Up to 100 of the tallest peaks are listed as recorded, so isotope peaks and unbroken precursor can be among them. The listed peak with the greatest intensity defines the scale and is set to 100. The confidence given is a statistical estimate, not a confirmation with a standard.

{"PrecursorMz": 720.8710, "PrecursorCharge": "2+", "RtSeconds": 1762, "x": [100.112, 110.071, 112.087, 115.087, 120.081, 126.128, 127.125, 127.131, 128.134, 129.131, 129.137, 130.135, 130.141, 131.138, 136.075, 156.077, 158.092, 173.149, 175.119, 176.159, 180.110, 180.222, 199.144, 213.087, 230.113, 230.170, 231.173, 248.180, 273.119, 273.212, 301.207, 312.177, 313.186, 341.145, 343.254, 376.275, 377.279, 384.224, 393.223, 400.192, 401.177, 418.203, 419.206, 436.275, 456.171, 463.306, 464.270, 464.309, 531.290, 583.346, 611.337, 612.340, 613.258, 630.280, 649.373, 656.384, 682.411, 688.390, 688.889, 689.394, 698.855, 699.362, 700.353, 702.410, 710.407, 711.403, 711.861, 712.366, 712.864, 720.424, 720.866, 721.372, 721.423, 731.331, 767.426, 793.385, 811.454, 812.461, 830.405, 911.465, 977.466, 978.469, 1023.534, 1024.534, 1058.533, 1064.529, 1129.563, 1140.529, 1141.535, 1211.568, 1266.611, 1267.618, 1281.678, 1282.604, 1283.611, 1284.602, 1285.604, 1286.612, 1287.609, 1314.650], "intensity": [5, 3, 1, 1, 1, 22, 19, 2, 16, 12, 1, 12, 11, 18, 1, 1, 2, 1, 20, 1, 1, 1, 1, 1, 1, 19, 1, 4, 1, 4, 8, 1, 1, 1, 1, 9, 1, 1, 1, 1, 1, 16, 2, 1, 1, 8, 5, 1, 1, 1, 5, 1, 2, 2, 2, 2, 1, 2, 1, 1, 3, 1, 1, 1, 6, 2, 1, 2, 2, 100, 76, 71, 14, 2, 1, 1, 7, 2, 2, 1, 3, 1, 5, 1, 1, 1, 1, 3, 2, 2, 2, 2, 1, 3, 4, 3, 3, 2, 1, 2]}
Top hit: [TMT6plex]-AYFVTPDQDR (confidence 99%)
PTMs: a TMT 6/10/11-plex tag on the N-terminus | Chemical formula: C62[13C]4H98N15[15N]O20 | Precursor error: +1.8 ppm | Share of listed intensity explained: 66% | Cleavages seen: 7 of 9 | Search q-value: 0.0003 | Species: Oceanidesulfovibrio marinus | Measured neutral mass: 1439.727 Da | Residues whose order the peaks leave open: P6-D7, Q8-D9
Ions assigned: 112.087 is R-NH3 immonium; 120.081 is F immonium; 126.128 is tag reporter; 127.125 is tag reporter; 127.131 is tag reporter; 128.134 is tag reporter; 129.131 is tag reporter; 129.137 is tag reporter; 130.135 is tag reporter; 130.141 is tag reporter; 131.138 is tag reporter; 136.075 is Y immonium; 158.092 is y1-NH3; 175.119 is y1; 213.087 is int(PD); 230.170 is whole tag; 231.173 is whole tag iso1; 273.119 is y2-NH3; 273.212 is a1; 301.207 is b1; 341.145 is int(PDQ); 400.192 is y3-H2O; 401.177 is y3-NH3; 418.203 is y3; 419.206 is y3 iso1; 436.275 is a2; 456.171 is int(PDQD); 464.270 is b2; 583.346 is a3; 611.337 is b3; 612.340 is b3 iso1; 613.258 is y5-NH3; 630.280 is y5; 682.411 is a4; 710.407 is b4; 711.861 is precursor-H2O++; 712.366 is precursor-H2O++ iso1; 712.864 is precursor-H2O++ iso2; 720.866 is precursor++; 721.372 is precursor++ iso1; 731.331 is y6; 811.454 is b5; 812.461 is b5 iso1; 830.405 is y7; 977.466 is y8; 978.469 is y8 iso1; 1023.534 is b7; 1024.534 is b7 iso1; 1140.529 is y9; 1141.535 is y9 iso1; 1266.611 is b9; 1267.618 is b9 iso1

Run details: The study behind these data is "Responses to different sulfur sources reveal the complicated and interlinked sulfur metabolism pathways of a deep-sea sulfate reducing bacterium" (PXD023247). The biological material was derived from Oceanidesulfovibrio marinus. Sample details: run type: fraction series; strain: CS1; material: cells. Digested with trypsin. MS2 spectra: HCD, acquired on Q Exactive Plus.